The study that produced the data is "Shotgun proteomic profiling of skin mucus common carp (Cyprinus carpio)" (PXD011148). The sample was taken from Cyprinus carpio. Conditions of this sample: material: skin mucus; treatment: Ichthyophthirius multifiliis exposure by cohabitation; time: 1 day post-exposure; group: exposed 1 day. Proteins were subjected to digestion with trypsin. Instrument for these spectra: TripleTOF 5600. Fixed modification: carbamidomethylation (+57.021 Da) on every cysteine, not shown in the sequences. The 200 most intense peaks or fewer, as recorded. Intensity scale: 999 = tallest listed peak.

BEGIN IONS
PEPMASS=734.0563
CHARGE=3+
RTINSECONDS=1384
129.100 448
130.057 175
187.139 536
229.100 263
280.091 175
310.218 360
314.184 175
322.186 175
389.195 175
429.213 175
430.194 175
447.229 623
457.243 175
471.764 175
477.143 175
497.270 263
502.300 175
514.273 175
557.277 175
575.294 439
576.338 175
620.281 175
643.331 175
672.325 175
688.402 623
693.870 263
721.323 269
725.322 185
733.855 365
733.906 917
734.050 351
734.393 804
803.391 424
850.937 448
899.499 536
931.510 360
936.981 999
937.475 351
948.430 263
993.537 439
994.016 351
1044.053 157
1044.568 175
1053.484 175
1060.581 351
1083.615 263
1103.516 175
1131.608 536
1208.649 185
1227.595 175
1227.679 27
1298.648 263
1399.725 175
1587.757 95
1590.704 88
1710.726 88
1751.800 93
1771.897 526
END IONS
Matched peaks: 310.218 b3-H2O, 429.213 y4-H2O, 430.194 y4-NH3, 447.229 y4, 688.402 y6, 850.937 y15++, 931.510 y8, 936.981 y17++, 937.475 y17++ M+1, 993.537 y18++, 1044.053 y19++, 1060.581 y9, 1131.608 y10, 1227.679 y11-NH3, 1771.897 y16
Suggested sequence: ITITANNNNIAEKDIKGNEK
Confidence: 0.90
Other possibilities: none
PTMs: none | Precursor error: -1.1 ppm | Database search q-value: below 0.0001 | Measured neutral mass: 2199.147 Da